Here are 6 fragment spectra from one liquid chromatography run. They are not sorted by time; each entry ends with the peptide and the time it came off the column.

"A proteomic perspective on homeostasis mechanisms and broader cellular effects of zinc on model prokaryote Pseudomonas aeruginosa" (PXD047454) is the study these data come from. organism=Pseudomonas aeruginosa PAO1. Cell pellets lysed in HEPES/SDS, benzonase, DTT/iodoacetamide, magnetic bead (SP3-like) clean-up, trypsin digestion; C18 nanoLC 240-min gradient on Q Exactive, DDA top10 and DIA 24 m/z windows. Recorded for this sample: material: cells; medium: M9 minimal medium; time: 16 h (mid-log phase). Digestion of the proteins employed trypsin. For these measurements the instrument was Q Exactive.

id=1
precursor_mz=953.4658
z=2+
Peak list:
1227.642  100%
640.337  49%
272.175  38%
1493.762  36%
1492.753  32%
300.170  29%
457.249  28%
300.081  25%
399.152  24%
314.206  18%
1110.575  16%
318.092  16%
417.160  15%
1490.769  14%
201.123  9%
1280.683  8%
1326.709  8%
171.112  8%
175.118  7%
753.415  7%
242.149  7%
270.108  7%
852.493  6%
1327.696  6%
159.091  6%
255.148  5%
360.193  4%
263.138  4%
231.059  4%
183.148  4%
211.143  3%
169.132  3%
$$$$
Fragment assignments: 175.118 -> y1+ +R, 457.249 -> y4+ +GQP, 1227.642 -> y11+, 1326.709 -> y12+ +V, 231.059 -> b2+ +DD, 318.092 -> b3+ +S, 417.160 -> b4+ +V, 300.081 -> b3-H2O+, 399.152 -> b4-H2O+, 183.148 -> int(PL-CO), 211.143 -> int(PL), 263.138 -> int(VY), 360.193 -> int(YVP)
Peptide: DDSVYVPLANLFDGQPR - 99%
Retention time: 186.5 min

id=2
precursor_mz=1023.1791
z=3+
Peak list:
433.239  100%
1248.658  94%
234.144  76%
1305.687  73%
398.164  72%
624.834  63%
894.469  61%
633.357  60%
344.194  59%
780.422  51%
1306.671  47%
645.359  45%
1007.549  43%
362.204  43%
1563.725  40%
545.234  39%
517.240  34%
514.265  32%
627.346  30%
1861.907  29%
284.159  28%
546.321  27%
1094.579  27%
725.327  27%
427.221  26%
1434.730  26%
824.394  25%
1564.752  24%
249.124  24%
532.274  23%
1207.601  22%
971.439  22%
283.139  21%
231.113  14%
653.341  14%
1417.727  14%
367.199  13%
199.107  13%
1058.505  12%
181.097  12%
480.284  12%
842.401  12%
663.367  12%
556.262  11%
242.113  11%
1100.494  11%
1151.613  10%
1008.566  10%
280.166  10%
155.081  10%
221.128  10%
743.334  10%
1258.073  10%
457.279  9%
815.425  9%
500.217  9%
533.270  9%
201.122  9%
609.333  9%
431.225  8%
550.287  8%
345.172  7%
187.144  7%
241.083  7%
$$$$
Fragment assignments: 234.144 -> y2+ +SK, 433.239 -> y4+ +AQ, 546.321 -> y5+ +I, 633.357 -> y6+ +S, 780.422 -> y7+ +F, 894.469 -> y8+ +N, 1007.549 -> y9+ +L, 1094.579 -> y10+ +S, 1151.613 -> y11+ +G, 1248.658 -> y12+ +P, 624.834 -> y12++, 1305.687 -> y13+ +G, 653.341 -> y13++, 1434.730 -> y14+ +E, 249.124 -> b2+ +FT, 362.204 -> b3+ +L, 550.287 -> b5+ +ST, 663.367 -> b6+ +L, 1207.601 -> b11+, 345.172 -> y3-NH3+, 231.113 -> b2-H2O+, 344.194 -> b3-H2O+, 431.225 -> b4-H2O+, 532.274 -> b5-H2O+, 645.359 -> b6-H2O+, 221.128 -> a2+, 155.081 -> int(GP), 181.097 -> int(PT-H2O), 199.107 -> int(PT), 201.122 -> int(LS), 242.113 -> int(PGS), 283.139 -> int(PAN), 398.164 -> int(PAND), 427.221 -> int(PTVE), 545.234 -> int(PANDF), 556.262 -> int(PTVEE)
Peptide: FTLSTLPANDFPTVEEGPGSLNFSIAQSK - 99%
Retention time: 184.0 min

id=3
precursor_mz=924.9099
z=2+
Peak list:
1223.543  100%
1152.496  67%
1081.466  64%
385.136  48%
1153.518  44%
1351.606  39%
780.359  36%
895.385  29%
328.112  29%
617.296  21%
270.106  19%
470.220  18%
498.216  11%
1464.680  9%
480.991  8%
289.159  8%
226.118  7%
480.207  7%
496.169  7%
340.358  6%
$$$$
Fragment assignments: 289.159 -> y3+ +GGR, 617.296 -> y6+ +AQE, 780.359 -> y7+ +Y, 895.385 -> y8+ +D, 1081.466 -> y9+ +W, 1152.496 -> y10+ +A, 1223.543 -> y11+ +A, 1351.606 -> y12+ +Q, 1464.680 -> y13+ +L, 270.106 -> b3+ +GPD, 385.136 -> b4+ +D, 498.216 -> b5+ +L, 480.207 -> b5-H2O+, 470.220 -> a5+, 328.112 -> int(PDD)
Peptide: GPDDLQAAWDYAQEGGR - 99%
Retention time: 147.0 min

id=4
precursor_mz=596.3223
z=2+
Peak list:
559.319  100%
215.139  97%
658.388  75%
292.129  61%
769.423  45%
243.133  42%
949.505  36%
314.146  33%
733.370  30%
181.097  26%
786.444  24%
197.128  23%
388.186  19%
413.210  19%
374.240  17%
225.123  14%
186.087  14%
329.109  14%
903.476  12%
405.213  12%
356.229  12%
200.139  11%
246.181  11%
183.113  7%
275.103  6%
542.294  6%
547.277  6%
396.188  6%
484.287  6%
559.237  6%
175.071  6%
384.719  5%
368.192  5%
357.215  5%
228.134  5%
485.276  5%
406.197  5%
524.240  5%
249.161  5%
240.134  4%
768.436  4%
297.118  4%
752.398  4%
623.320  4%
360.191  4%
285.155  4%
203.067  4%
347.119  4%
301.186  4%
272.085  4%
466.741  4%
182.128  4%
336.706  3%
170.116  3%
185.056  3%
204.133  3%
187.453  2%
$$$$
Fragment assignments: 246.181 -> y2+ +VK, 374.240 -> y3+ +Q, 559.319 -> y5+ +GQ, 658.388 -> y6+ +V, 786.444 -> y7+ +Q, 949.505 -> y8+ +Y, 243.133 -> b2+ +EL, 406.197 -> b3+ +Y, 356.229 -> y3-H2O+, 357.215 -> y3-NH3+, 484.287 -> y4-H2O+, 485.276 -> y4-NH3+, 542.294 -> y5-NH3+, 769.423 -> y7-NH3+, 466.741 -> y8-NH3++, 225.123 -> b2-H2O+, 388.186 -> b3-H2O+, 215.139 -> a2+, 186.087 -> int(GQ), 200.139 -> int(QV-CO), 228.134 -> int(QV), 285.155 -> int(QVG), 292.129 -> int(YQ), 314.146 -> int(GQQ), 405.213 -> int(LYQ)
Peptide: ELYQVGQQVK - 99%
Retention time: 68.6 min

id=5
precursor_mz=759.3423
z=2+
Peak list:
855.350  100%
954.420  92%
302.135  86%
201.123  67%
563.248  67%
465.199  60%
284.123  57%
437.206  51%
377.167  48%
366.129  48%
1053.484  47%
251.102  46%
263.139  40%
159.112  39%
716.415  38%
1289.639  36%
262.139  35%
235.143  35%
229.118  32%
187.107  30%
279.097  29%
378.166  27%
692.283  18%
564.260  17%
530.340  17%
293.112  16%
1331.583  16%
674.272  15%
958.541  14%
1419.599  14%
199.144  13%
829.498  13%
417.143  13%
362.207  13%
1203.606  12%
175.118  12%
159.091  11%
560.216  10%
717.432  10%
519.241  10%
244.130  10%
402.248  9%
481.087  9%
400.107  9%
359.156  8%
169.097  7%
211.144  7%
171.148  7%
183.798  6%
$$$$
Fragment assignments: 262.139 -> y2+ +DK, 377.167 -> y3+ +D, 563.248 -> y4+ +W, 692.283 -> y5+ +E, 855.350 -> y6+ +Y, 954.420 -> y7+ +V, 1053.484 -> y8+ +V, 1331.583 -> y10+ +DY, 187.107 -> b2+ +VS, 302.135 -> b3+ +D, 465.199 -> b4+ +Y, 564.260 -> b5+ +V, 244.130 -> y2-H2O+, 359.156 -> y3-H2O+, 674.272 -> y5-H2O+, 169.097 -> b2-H2O+, 284.123 -> b3-H2O+, 159.112 -> a2+, 437.206 -> a4+, 171.148 -> int(VV-CO), 199.144 -> int(VV), 235.143 -> int(YV-CO), 251.102 -> int(DY-CO), 263.139 -> int(YV), 279.097 -> int(DY), 293.112 -> int(YE), 362.207 -> int(YVV), 366.129 -> int(SDY), 378.166 -> int(DYV), 417.143 -> int(WDD), 159.091 -> imm(W)
Peptide: VSDYVVYEWDDK - 99%
Retention time: 127.7 min

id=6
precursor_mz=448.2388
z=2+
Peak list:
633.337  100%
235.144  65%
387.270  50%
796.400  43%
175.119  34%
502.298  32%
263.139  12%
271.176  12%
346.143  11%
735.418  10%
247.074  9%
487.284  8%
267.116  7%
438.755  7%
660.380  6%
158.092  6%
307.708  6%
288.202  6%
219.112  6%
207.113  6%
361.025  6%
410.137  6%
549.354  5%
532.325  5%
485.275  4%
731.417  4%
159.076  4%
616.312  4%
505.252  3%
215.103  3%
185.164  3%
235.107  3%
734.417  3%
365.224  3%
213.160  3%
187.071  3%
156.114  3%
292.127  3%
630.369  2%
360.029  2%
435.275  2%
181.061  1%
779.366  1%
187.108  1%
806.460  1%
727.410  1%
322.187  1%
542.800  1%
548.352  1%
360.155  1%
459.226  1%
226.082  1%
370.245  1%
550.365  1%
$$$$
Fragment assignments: 175.119 -> y1+ +R, 288.202 -> y2+ +L, 387.270 -> y3+ +V, 502.298 -> y4+ +D, 633.337 -> y5+ +M, 796.400 -> y6+ +Y, 263.139 -> b2+ +VY, 158.092 -> y1-NH3+, 271.176 -> y2-NH3+, 370.245 -> y3-NH3+, 485.275 -> y4-NH3+, 616.312 -> y5-NH3+, 235.144 -> a2+, 185.164 -> int(VL-CO), 187.108 -> int(DV-CO), 213.160 -> int(VL), 215.103 -> int(DV), 247.074 -> int(MD), 346.143 -> int(MDV), 410.137 -> int(YMD), 459.226 -> int(MDVL)
Peptide: VYMDVLR - 99%
Retention time: 98.1 min